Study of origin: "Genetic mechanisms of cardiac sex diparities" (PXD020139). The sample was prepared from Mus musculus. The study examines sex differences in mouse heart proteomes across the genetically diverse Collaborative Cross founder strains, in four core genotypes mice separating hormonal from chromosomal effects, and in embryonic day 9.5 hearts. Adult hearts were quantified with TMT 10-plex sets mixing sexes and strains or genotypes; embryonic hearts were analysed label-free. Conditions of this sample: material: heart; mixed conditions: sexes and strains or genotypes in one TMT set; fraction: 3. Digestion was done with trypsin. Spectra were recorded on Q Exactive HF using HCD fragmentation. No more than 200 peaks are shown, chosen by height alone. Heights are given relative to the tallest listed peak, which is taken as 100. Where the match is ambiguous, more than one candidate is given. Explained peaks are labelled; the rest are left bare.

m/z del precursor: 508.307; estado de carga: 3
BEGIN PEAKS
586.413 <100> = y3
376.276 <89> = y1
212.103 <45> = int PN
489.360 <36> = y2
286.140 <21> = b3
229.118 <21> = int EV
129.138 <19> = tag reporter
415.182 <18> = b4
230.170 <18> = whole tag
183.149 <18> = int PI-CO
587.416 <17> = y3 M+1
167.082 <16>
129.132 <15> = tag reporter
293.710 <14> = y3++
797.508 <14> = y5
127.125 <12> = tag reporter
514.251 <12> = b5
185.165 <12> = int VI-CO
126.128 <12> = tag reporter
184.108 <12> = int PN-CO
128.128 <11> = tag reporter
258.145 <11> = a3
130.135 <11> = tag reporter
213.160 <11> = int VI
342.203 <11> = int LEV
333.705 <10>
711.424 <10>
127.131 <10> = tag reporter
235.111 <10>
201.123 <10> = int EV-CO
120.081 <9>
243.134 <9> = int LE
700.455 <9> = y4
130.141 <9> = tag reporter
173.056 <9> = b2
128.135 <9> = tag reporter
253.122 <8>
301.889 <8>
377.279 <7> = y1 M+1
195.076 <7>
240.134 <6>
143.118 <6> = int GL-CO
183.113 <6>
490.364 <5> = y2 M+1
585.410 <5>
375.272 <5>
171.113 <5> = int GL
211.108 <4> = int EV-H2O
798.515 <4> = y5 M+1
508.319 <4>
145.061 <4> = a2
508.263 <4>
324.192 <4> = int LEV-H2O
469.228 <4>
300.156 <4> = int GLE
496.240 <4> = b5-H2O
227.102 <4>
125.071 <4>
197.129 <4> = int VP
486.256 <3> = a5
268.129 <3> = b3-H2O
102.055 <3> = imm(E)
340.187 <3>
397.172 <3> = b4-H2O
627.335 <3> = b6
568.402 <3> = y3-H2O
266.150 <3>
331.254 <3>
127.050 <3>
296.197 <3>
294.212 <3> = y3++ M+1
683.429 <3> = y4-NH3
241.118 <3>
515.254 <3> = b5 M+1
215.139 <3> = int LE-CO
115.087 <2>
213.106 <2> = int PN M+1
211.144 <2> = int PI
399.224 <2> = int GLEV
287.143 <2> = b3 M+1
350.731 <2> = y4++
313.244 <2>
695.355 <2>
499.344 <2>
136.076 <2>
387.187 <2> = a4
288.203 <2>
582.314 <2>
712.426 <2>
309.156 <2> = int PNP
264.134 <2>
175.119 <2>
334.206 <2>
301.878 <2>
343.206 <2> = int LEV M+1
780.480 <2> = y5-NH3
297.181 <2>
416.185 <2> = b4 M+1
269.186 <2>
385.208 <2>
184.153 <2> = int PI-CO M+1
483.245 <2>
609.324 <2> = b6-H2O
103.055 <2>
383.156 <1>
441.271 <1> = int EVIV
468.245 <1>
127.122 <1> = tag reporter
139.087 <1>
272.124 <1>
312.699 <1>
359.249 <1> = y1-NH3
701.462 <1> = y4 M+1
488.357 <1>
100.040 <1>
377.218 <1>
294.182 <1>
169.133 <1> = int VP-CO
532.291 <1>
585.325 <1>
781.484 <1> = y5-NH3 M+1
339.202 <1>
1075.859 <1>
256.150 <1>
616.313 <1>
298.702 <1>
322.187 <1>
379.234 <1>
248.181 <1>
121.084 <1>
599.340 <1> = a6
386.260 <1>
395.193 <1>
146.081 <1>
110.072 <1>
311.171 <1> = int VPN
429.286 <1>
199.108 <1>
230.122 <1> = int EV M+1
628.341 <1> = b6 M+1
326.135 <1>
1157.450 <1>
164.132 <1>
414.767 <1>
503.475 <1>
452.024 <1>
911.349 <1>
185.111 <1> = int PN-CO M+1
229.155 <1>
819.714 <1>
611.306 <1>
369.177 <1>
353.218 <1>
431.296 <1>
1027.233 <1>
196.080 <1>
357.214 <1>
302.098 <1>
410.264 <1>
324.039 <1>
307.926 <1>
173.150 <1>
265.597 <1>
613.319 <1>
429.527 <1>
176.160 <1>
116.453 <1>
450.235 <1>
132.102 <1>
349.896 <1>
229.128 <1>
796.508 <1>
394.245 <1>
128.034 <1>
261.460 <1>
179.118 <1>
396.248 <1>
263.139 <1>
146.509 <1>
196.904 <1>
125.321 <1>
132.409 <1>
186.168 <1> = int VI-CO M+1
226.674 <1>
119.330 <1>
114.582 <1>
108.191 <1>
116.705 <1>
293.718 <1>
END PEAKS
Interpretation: DGLEVIVPNPIK(tmt)
Match confidence: 0.99
PTMs: a TMT 6/10/11-plex tag on K12; Elemental formula: C67[13C]4H120N15[15N]O20; Monoisotopic mass: 1521.8969 Da; Matched intensity: 76%; Backbone bonds with an ion: 10 of 11; From protein: Titin (Ttn, A2ASS6); Residues: 15191-15202; Taxon: Mus musculus; Precursor neutral mass: 1521.899 Da